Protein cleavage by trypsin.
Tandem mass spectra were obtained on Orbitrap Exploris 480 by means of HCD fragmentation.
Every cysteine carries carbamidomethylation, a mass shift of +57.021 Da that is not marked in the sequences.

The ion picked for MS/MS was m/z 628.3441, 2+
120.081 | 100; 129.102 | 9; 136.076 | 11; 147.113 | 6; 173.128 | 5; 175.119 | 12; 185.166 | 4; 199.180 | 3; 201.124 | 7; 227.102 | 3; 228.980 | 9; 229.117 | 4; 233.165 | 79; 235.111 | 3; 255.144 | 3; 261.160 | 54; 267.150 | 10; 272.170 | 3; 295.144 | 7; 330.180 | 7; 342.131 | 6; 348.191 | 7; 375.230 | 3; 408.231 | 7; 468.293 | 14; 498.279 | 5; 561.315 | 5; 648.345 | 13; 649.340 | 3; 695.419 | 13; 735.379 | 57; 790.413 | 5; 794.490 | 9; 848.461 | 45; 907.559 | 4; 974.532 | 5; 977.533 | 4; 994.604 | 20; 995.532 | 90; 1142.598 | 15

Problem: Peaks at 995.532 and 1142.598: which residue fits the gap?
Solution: Measured gap 147.066 versus residue mass 147.068: a match to phenylalanine (F).

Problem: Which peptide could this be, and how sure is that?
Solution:
1. IFFLSSWTVR (very strong, 99%)

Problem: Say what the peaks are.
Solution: 120.081: imm F; 173.128: internal-LS-CO; 175.119: y1; 201.124: internal-LS; 233.165: a2; 261.160: b2; 267.150: internal-FF-CO; 295.144: internal-FF; 408.231: b3; 561.315: y4; 648.345: y5; 735.379: y6; 848.461: y7; 995.532: y8; 1142.598: y9
Apparently also in the isolation window: LFSLVNIPVPR [z=2] - 272.170: y2; 348.191: b3; 468.293: y4; 695.419: y6; 794.490: y7; 994.604: y9